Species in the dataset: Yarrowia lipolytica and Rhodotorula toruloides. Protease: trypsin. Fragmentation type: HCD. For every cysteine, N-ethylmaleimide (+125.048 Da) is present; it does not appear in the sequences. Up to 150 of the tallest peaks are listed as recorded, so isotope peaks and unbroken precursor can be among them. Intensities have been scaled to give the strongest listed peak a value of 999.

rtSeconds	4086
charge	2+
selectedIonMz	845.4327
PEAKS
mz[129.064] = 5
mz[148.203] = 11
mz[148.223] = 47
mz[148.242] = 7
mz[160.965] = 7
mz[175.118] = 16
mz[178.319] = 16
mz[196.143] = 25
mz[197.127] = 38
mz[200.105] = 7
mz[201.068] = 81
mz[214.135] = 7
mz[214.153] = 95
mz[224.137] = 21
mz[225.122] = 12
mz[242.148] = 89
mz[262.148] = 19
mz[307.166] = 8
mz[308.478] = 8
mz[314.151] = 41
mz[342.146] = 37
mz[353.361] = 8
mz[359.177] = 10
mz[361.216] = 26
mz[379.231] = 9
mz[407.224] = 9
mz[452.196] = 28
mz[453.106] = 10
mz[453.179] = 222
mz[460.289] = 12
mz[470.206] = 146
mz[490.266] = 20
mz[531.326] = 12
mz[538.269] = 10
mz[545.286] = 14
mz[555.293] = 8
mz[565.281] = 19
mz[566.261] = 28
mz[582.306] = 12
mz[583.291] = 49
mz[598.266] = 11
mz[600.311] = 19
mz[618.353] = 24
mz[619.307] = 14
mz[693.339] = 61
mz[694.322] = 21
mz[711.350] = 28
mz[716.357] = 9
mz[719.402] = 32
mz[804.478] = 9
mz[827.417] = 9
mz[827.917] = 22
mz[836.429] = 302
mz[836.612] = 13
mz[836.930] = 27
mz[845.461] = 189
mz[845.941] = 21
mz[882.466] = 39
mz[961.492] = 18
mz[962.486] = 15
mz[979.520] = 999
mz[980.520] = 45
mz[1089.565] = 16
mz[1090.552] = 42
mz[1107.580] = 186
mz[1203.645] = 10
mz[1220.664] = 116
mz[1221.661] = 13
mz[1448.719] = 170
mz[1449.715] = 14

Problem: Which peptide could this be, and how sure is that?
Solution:
- QLCLQPYTSAVVSR (0.99)

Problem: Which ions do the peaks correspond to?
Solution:
- 175.118: y1
- 214.153: a2
- 224.137: b2-H2O
- 225.122: b2-NH3
- 242.148: b2
- 262.148: y2
- 314.151: internal LC-CO
- 342.146: internal LC
- 361.216: y3
- 452.196: b3-H2O
- 453.179: b3-NH3
- 460.289: y4
- 470.206: b3
- 490.266: y9(2+)
- 531.326: y5
- 545.286: y10-H2O(2+)
- 555.293: a4
- 565.281: b4-H2O
- 566.261: b4-NH3
- 583.291: b4
- 618.353: y6
- 619.307: internal PYTSAV
- 693.339: b5-H2O
- 694.322: b5-NH3
- 711.350: b5
- 716.357: y12-NH3(2+)
- 719.402: y7
- 836.429: parent-H2O(2+)
- 836.930: parent-H2O(2+) M+1
- 882.466: y8
- 961.492: y9-H2O
- 979.520: y9
- 980.520: y9 M+1
- 1089.565: y10-H2O
- 1090.552: y10-NH3
- 1107.580: y10
- 1203.645: y11-NH3
- 1220.664: y11
- 1221.661: y11 M+1
- 1448.719: y12
- 1449.715: y12 M+1

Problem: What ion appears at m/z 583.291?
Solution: That's b4 at m/z 583.291, in other words the first 4 residues (QLCL), charge 1+.